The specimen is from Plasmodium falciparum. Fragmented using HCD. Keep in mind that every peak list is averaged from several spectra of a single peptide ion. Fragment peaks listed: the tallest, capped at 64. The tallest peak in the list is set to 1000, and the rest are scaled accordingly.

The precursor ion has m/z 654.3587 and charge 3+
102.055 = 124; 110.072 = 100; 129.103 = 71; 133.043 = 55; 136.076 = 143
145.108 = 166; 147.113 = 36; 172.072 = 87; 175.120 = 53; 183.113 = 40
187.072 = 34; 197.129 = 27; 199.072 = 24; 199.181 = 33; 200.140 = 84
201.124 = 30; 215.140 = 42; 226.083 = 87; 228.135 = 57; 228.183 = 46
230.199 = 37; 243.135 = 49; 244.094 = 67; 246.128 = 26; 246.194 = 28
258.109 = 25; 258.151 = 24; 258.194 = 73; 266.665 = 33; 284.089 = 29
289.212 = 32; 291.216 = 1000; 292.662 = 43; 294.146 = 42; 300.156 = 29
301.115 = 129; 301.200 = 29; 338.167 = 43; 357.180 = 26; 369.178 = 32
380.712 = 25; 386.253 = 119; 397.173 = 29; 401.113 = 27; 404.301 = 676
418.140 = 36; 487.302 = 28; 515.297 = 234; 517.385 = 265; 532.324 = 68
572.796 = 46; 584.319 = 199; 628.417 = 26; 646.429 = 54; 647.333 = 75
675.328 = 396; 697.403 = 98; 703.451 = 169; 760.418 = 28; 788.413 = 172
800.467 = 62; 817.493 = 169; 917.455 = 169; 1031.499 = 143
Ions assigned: y1 291.216, y2 404.301, y3 517.385, y4 646.429, y5 703.451, y6 817.493, b1 258.194, b2 386.253, b3 515.297, b4 675.328, b5 788.413, b6 917.455, b7 1031.499, y4-H2O 628.417, y6-NH3 800.467, a1 230.199, a3 487.302, a4 647.333, a5 760.418, internal-NG 172.072, internal-GE 187.072, internal-NI-CO 200.140, internal-IE-CO 215.140, internal-EN-H2O 226.083, internal-NI 228.135, internal-IE 243.135, internal-EN 244.094, internal-QE 258.109, internal-GEI 300.156, internal-NGE 301.115, internal-IEN 357.180, internal-QEC(cam) 418.140, Imm-E 102.055, Imm-C(cam) 133.043, intact tag 145.108
Proposed sequence: (itraq4)-IQEC(cam)IENINGEIIK(itraq4)
ID confidence: 99%
Modifications: an iTRAQ 4-plex tag on the N-terminus, carbamidomethylation on C4 and an iTRAQ 4-plex tag on K14
Chemical formula: C79[13C]6H145N21[15N]2O27S
Monoisotopic mass: 1960.0543 Da
Intensity explained: 77%